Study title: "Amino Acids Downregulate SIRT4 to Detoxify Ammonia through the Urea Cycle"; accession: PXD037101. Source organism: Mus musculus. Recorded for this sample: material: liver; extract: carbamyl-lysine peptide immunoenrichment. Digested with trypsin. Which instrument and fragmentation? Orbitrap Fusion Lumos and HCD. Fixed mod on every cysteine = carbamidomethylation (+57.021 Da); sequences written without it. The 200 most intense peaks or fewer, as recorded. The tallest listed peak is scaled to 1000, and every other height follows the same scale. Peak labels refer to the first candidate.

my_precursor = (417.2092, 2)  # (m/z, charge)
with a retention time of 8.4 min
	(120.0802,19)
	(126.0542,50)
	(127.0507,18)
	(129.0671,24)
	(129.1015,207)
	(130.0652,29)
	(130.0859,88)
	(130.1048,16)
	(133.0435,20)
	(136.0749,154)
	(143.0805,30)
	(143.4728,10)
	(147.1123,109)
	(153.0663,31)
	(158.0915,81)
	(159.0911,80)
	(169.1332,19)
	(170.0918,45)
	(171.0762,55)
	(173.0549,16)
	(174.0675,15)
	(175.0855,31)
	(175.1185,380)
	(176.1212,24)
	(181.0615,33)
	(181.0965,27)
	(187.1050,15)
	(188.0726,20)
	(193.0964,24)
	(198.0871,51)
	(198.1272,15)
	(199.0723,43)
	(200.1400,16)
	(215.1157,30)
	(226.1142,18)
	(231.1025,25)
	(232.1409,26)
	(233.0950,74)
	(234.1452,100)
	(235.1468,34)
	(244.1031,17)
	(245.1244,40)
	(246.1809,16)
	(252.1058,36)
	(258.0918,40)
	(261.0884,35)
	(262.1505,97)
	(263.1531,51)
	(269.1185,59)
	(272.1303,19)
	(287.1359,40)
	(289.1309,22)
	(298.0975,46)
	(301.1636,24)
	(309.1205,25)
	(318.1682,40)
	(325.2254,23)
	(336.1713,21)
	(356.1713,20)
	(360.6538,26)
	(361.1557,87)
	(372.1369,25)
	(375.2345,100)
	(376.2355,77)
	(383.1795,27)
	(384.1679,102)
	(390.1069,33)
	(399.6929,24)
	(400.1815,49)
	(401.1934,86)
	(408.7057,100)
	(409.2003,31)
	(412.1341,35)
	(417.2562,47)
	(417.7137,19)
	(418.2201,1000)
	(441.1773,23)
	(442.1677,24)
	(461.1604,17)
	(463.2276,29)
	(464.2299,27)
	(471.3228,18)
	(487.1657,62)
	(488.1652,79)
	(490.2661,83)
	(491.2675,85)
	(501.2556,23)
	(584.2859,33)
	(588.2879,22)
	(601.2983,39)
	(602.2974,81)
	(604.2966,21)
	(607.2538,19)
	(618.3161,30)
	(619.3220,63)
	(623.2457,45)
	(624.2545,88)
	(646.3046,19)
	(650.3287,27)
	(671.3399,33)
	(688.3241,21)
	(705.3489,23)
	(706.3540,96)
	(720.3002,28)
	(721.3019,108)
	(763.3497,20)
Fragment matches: y1 (175.1185), y2 (262.1505), y3 (375.2345), y4 (490.2661), y5 (618.3161), y6 (705.3489), y1-NH3 (158.0915), y2-NH3 (245.1244), y5-NH3 (601.2983), y6-NH3 (688.3241), b2-H2O (198.0871), b2-NH3 (199.0723), b4-H2O (441.1773), y1 M+1 (176.1212)
Possible sequences:
* QSQDLSR (confidence 0.99)
Mods: none | Matched intensity: 17% | Cleavages seen: 6 of 6 | From protein: Mitochondrial fission regulator 1-like (Mtfr1l, Q9CWE0) | Position in protein: 251-257 | Precursor neutral mass: 832.404 Da | Order taken from the database: none